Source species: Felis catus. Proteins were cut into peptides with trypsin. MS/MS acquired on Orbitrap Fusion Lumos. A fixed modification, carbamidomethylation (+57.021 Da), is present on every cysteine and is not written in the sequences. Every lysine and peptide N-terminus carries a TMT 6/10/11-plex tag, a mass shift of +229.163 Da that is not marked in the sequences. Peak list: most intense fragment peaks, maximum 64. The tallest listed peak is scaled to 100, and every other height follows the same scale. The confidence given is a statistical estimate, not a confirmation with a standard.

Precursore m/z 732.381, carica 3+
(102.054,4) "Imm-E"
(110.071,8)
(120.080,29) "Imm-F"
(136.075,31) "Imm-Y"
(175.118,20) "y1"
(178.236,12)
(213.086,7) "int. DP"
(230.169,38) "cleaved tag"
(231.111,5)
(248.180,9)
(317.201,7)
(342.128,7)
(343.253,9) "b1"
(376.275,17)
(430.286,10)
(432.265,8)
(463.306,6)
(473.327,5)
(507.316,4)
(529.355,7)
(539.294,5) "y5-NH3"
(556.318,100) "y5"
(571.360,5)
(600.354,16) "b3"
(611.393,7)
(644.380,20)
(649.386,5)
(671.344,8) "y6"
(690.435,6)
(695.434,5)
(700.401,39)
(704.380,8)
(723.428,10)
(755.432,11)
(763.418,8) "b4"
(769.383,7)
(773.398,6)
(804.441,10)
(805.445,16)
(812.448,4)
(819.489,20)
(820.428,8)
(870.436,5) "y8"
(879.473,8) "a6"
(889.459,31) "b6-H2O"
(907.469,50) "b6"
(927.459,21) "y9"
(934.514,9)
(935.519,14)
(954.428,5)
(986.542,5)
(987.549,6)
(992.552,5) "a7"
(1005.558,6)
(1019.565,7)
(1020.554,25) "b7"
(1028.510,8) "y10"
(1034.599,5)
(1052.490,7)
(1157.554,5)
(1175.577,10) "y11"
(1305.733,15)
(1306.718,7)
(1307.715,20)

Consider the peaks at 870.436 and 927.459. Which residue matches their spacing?
Peak-to-peak difference 57.023; matches glycine (G), residue mass 57.021.

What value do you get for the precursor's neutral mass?
Subtract 1.00728 from the m/z and multiply the result by 3: 2194.121 Da.

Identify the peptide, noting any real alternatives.
- LQEYGSIFTGAQDPGVQR (0.99)